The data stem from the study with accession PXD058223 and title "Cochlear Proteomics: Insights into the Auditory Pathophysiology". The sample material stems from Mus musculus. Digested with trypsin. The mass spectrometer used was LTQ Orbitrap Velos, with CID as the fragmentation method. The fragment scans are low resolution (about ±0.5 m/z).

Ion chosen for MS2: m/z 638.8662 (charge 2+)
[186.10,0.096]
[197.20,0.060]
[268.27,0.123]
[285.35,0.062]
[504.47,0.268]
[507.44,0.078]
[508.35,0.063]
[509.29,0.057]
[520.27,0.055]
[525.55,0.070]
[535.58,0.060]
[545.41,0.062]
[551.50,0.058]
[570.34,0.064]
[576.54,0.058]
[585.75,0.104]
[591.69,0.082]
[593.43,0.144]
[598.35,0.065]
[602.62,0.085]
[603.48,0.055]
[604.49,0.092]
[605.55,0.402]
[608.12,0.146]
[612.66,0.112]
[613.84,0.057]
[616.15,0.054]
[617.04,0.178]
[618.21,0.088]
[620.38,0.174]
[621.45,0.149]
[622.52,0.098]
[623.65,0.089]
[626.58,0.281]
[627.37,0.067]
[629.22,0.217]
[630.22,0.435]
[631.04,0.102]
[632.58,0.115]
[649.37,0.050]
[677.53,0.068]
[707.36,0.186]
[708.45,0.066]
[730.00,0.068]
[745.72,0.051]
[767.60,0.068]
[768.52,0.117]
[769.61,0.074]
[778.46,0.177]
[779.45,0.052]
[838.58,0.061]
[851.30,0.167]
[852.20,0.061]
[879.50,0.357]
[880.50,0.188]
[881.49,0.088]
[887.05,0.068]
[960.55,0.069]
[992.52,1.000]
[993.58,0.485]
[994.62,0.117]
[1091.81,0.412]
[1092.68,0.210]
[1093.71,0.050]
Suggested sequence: [Carbamidomethyl]-KVITAFNEGLK
Estimated probability: 60%
Other candidates: K[Carbamidomethyl]VITAFNEGLK, probability 25%
The site of the modification is ambiguous.
Observed mass: 1275.718 Da
Interpreted peaks for the leading candidate:
186.10  b1
268.27  b2-NH3
285.35  b2
570.34  b5
630.22  precursor-H2O++
707.36  y6
708.45  y6 isotope
778.46  y7
779.45  y7 isotope
879.50  y8
880.50  y8 isotope
960.55  b8
992.52  y9
993.58  y9 isotope
1091.81  y10
1092.68  y10 isotope